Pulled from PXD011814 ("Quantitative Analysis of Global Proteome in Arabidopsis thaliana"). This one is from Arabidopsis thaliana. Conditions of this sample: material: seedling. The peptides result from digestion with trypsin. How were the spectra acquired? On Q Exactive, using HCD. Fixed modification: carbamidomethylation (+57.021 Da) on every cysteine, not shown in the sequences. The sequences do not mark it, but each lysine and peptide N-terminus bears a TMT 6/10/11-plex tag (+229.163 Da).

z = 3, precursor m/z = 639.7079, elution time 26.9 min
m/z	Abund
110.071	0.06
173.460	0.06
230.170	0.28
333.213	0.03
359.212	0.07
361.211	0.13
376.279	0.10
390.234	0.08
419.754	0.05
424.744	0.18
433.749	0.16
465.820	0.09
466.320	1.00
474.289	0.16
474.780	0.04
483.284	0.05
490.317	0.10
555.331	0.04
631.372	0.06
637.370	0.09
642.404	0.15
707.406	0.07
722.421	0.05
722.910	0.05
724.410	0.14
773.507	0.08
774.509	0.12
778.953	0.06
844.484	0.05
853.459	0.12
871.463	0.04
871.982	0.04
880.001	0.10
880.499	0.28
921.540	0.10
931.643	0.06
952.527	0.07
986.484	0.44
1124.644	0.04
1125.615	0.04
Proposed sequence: MIYSFDPTKK (very strong, 99%)
Mods: only the fixed ones; Chemical formula: C81[13C]12H148N15[15N]3O22S; Theoretical neutral mass: 1916.1050 Da; Precursor mass error: -1.6 ppm; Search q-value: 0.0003; Precursor neutral mass: 1916.102 Da
Assignments: 230.170 -> intact tag; 333.213 -> a1; 361.211 -> b1; 376.279 -> y1; 466.320 -> y4++; 474.289 -> b2; 637.370 -> b3; 722.421 -> y8++; 778.953 -> y9++; 853.459 -> b5-H2O; 871.463 -> b5; 931.643 -> y4; 986.484 -> b6